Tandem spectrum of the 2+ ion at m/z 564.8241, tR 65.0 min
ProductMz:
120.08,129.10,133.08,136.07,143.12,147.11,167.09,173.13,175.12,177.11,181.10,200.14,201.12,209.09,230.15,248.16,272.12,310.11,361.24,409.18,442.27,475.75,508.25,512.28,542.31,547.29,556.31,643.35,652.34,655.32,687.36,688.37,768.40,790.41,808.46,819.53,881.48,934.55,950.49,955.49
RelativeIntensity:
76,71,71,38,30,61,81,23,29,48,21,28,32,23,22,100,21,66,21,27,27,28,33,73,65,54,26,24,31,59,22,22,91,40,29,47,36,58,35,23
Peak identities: 120.08 -> imm(F), 129.10 -> y1-H2O, 147.11 -> y1, 167.09 -> a1, 230.15 -> y2-H2O, 248.16 -> y2, 310.11 -> b2, 361.24 -> y3, 409.18 -> b3, 508.25 -> b4, 655.32 -> b5, 768.40 -> b6, 819.53 -> y7, 881.48 -> b7, 934.55 -> y8
Leading candidate: H(+57.02)DVVFLITK
Estimated confidence: 55%
Other contenders: (+57.02)-HDVVFLITK - 35%
The site of the modification is ambiguous.
Source protein: Clathrin heavy chain 1 (CLTC, Q00610); Location: 270-278

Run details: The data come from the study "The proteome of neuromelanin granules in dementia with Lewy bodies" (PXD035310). Source organism: Homo sapiens. Digest: trypsin. Acquisition details: instrument Orbitrap Fusion Lumos, fragmentation HCD.